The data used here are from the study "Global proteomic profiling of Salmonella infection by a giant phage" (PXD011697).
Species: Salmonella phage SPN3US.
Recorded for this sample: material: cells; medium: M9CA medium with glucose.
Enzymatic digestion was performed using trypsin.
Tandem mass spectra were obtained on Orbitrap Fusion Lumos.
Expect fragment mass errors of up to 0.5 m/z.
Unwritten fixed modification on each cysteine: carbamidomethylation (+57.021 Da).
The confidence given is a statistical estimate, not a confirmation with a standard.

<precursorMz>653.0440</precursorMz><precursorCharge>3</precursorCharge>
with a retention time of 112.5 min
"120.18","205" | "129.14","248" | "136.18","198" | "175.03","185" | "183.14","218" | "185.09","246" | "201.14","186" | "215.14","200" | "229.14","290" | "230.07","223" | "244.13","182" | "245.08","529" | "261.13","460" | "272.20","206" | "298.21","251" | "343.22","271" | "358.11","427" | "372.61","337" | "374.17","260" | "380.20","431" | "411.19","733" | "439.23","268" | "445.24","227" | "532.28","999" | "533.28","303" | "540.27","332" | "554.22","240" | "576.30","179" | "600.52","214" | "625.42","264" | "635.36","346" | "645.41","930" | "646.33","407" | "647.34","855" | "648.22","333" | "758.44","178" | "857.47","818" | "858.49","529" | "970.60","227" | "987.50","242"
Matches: {"ELHPVAPLLDNLISALNK": 0.99}
PTMs: none
Chemical formula: C89H149N23O26
Monoisotopic mass: 1956.1044 Da
Mass error: +2.9 ppm
Matched intensity: 52%
Cleavages seen: 11 of 17
Order not fixed by the main ion series: E1-H3, P4-V5, A6-P7, D10-N11, N17-K18
Ion assignments:
* 129.14 = y1-H2O
* 215.14 = a2
* 244.13 = y2-NH3
* 261.13 = y2
* 372.61 = b7²⁺
* 374.17 = y3
* 380.20 = b3
* 445.24 = y4
* 532.28 = y5
* 533.28 = y5+i
* 576.30 = b5
* 600.52 = b11²⁺
* 645.41 = y6
* 646.33 = y6+i
* 758.44 = y7
* 857.47 = b8
* 858.49 = b8+i
* 970.60 = b9
* 987.50 = y9